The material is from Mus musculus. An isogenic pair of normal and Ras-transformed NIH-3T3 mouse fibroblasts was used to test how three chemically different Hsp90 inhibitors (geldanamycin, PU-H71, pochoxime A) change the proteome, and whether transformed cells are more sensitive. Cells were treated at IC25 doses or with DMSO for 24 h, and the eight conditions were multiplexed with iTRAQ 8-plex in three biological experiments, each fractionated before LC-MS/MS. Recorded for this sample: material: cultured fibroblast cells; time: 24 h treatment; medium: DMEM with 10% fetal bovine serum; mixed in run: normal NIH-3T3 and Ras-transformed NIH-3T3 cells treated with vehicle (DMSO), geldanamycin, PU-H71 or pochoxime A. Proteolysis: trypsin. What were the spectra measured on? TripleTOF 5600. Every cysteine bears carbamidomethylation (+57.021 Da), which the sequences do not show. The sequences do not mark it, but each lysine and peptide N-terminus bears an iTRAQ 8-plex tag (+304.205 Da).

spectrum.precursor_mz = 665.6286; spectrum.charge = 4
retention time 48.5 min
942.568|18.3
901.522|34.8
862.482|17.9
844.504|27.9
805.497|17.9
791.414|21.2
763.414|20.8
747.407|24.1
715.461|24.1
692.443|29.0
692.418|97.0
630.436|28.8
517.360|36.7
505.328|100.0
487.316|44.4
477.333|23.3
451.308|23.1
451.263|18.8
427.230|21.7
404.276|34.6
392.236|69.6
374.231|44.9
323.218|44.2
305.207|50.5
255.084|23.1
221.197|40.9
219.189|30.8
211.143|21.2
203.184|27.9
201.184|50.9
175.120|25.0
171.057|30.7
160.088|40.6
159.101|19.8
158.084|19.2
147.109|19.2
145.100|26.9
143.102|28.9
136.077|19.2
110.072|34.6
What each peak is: 451.308 -> y1+ +K | 692.418 -> y4+ +PSG | 805.497 -> y5+ +L | 942.568 -> y6+ +H | 392.236 -> b1+ +S | 505.328 -> b2+ +I | 715.461 -> b4+ +PL | 844.504 -> b5+ +E | 901.522 -> b6+ +G | 487.316 -> b2-H2O+ | 477.333 -> a2+ | 110.072 -> imm(H)
Call: SIPLEGLVQSELM[Oxidation]HLPSGK 0.90
Mods: oxidation on M13
Elemental formula: C104[13C]14H199N29[15N]2O35S
Monoisotopic mass: 2658.4876 Da
Matched intensity: 39%
Bond coverage: 9 of 18
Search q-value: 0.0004
Precursor neutral mass: 2658.485 Da
Order not fixed by the main ion series: P3-L4, L7-M13, P16-G18